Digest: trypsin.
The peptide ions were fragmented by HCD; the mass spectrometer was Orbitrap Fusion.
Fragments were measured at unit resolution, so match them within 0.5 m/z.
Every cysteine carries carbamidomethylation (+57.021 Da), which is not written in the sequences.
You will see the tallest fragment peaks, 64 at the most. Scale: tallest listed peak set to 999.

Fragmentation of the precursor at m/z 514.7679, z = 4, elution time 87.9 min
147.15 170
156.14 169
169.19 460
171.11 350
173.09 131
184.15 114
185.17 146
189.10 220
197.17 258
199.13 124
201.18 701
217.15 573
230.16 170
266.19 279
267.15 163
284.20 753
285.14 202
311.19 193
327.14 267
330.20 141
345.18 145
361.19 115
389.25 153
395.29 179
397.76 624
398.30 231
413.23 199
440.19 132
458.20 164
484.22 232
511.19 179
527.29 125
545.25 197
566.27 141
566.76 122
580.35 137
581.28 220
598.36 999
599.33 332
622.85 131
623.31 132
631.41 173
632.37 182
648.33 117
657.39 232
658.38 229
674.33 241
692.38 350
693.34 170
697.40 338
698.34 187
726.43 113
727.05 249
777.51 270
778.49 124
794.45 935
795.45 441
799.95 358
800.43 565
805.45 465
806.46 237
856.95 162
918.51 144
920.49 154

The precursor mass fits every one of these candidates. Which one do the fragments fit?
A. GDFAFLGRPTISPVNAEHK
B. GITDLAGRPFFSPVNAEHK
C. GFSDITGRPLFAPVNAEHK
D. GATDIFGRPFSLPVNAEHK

GATDIFGRPFSLPVNAEHK, labeled D.

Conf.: 99%
Assigned peaks: y1 at 147.15, b3 at 230.16, y2-18 at 266.19, y2 at 284.20, b4-18 at 327.14, b4 at 345.18, y7^2 at 397.76, y3 at 413.23, b5 at 458.20, y4 at 484.22, y5-18 at 580.35, y5-17 at 581.28, y5 at 598.36, y5 M+1 at 599.33, b12-18^2 at 622.85, y6 at 697.40, y6 M+1 at 698.34, y13^2 at 726.43, y7 at 794.45, y7 M+1 at 795.45, y14^2 at 799.95, y15^2 at 856.95